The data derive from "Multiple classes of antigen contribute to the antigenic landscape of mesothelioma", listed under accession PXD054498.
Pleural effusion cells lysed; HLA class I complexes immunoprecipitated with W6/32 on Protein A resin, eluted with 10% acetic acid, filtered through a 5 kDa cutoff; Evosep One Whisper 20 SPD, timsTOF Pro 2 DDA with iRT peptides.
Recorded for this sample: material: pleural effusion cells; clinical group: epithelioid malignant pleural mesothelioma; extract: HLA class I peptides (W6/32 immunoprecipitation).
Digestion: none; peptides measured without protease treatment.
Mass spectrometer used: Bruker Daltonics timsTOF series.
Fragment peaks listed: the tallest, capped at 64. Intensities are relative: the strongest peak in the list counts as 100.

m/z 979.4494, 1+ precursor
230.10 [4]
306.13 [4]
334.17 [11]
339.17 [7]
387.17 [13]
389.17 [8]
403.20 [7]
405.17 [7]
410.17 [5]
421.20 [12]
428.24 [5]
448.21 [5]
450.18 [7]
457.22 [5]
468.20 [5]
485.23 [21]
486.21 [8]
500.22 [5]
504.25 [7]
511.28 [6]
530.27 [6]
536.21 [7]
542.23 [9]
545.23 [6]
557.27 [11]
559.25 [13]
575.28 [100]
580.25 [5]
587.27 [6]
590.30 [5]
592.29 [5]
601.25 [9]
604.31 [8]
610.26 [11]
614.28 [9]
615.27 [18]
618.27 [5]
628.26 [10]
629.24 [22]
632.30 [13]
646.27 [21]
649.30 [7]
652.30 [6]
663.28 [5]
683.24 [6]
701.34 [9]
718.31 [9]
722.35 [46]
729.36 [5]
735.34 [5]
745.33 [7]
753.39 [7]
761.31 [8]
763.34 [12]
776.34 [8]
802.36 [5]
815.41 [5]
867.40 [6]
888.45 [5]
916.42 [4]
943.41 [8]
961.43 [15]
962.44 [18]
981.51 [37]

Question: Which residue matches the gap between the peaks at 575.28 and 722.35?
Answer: Measured gap 147.07 versus residue mass 147.07: a match to phenylalanine (F).

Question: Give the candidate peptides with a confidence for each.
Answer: QEFPGSPAF [near certain]

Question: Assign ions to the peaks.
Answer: a2 (230.10), y3 (334.17), int(PGSP) (339.17), y4-H2O (403.20), b3 (405.17), y4 (421.20), b5-NH3 (542.23), y6-H2O (557.27), b5 (559.25), y6 (575.28), b6-H2O (628.26), b6-NH3 (629.24), b6 (646.27), y7 (722.35), parent-H2O (961.43), parent-NH3 (962.44)

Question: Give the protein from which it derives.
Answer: Cytosolic Fe-S cluster assembly factor NUBP2 (NUBP2, Q9Y5Y2), residues 244 to 252.

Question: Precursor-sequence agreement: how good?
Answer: Calculated m/z 979.4520 implies an error of -2.6 ppm.

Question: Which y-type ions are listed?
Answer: y3, y4, y6 and y7.

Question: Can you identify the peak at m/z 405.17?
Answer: m/z 405.17 is due to b3, that is, the first 3 residues (QEF), charge 1+.